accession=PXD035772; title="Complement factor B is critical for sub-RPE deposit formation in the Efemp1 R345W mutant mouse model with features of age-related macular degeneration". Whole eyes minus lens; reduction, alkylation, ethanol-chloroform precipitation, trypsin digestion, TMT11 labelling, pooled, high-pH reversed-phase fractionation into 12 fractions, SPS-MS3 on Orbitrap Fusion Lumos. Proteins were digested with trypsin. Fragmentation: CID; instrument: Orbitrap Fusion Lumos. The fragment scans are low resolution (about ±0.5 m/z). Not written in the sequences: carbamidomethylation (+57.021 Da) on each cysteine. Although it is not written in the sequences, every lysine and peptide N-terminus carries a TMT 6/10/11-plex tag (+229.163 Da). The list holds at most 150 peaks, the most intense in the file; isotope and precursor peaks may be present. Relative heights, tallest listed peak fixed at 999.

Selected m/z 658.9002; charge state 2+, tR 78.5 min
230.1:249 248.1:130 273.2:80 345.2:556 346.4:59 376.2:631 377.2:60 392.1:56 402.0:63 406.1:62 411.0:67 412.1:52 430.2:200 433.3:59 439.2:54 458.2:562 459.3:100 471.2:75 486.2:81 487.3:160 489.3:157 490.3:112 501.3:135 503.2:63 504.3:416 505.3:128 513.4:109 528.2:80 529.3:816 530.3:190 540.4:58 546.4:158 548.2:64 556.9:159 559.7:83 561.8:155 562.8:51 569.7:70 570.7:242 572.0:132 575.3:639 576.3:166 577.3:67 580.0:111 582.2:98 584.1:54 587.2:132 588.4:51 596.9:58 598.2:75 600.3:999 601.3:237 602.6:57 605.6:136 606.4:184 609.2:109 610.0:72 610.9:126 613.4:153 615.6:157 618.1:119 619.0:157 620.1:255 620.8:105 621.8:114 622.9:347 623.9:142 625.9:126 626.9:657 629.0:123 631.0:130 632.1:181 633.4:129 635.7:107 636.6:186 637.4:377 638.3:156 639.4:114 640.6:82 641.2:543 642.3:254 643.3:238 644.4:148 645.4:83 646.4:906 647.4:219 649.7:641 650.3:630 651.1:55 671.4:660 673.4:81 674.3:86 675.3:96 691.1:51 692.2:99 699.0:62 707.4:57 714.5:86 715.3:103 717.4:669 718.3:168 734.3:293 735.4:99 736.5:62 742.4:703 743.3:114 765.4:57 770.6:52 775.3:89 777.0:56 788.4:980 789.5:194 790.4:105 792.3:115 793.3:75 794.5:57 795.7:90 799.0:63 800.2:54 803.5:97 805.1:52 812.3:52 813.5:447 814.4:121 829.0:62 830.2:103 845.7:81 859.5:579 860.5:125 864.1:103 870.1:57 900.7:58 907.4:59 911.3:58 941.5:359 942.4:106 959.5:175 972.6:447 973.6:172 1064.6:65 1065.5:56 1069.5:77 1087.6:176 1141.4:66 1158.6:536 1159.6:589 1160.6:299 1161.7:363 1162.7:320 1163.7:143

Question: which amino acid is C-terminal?
K = lysine.

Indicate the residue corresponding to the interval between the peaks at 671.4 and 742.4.
The match is alanine (A): gap 71.0, residue mass 71.0.

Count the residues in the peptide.
Residues: 9.

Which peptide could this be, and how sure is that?
DLAAAAAQK
Match confidence: firm
Runners-up: none close

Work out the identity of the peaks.
345.2 b1 | 376.2 y1 | 377.2 y1 isotope | 430.2 a2 | 458.2 b2 | 459.3 b2 isotope | 487.3 y2-NH3 or y8²⁺ | 501.3 a3 | 504.3 y2 | 505.3 y2 isotope | 529.3 b3 | 530.3 b3 isotope | 575.3 y3 | 576.3 y3 isotope | 600.3 b4 | 601.3 b4 isotope | 646.4 y4 | 647.4 y4 isotope | 649.7 prec-H2O²⁺ | 671.4 b5 | 717.4 y5 | 718.3 y5 isotope | 742.4 b6 | 743.3 b6 isotope | 788.4 y6 | 789.5 y6 isotope | 813.5 b7 | 814.4 b7 isotope | 859.5 y7 | 860.5 y7 isotope | 941.5 b8 | 942.4 b8 isotope | 972.6 y8 | 973.6 y8 isotope